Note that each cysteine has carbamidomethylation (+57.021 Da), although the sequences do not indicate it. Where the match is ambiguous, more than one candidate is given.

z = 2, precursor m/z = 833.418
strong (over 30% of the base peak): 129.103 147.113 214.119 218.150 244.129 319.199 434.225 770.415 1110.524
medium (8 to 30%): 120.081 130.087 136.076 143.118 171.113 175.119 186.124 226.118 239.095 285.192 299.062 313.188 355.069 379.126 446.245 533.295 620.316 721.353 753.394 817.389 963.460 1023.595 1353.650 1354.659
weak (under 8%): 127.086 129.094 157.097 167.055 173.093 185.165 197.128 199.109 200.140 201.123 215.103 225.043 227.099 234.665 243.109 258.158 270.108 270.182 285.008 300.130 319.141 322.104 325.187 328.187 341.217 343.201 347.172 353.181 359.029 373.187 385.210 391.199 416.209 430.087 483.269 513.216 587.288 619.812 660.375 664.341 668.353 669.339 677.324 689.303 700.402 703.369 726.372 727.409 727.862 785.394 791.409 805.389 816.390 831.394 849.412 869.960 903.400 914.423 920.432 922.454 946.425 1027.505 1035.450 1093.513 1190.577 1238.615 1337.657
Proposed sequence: (carb)-GLVDKFNQGMVDTAK
Reliability: high, 99%
Modifications: carbamylation on the N-terminus; Organism: Homo sapiens; Stretches of unproven order: G1-L2
Peak assignments: [(120.081, "imm F"), (129.103, "y1-H2O"), (130.087, "y1-NH3"), (147.113, "y1"), (173.093, "int TA"), (186.124, "a2"), (200.140, "y2-H2O"), (201.123, "y2-NH3"), (214.119, "b2"), (215.103, "int VD"), (218.150, "y2"), (243.109, "int NQ"), (244.129, "int DK"), (285.192, "a3"), (300.130, "int NQG"), (313.188, "b3"), (319.199, "y3"), (328.187, "int LVD"), (391.199, "int DKF"), (416.209, "y4-H2O"), (434.225, "y4"), (533.295, "y5"), (619.812, "y11^2"), (664.341, "y6"), (677.324, "y12^2"), (703.369, "b6"), (721.353, "y7"), (831.394, "y8-H2O"), (849.412, "y8"), (946.425, "y9-NH3"), (963.460, "y9"), (1093.513, "y10-NH3"), (1110.524, "y10"), (1238.615, "y11"), (1353.650, "y12"), (1354.659, "y12 M+1")]

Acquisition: The sample material stems from Homo sapiens. Recorded for this sample: material: lung tissue; clinical group: lung squamous cell carcinoma tumor; method: label-free LC-MS/MS, Q Exactive, basic reversed-phase fractionation; fraction: bRPLC fraction 09. Protein cleavage by trypsin. Ions fragmented via HCD.